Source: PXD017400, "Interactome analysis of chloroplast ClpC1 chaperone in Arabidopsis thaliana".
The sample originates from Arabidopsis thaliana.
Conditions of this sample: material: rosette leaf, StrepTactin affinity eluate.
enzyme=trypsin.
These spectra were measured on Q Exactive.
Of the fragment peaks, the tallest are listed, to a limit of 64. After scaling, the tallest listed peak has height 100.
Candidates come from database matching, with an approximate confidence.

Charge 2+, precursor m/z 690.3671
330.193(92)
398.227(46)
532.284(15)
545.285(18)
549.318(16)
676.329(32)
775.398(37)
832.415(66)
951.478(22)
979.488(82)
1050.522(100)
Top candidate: LHFFMVGFAPLT [very high, 99%]
Calculated mass: 1378.7108 Da
Explained intensity: 64%
Backbone bonds with an ion: 6 of 11
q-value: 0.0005
Residues the ladder does not order: L1-F4, P10-T12
Assignments: 545.285 = b4, 676.329 = b5, 775.398 = b6, 832.415 = b7, 979.488 = b8, 1050.522 = b9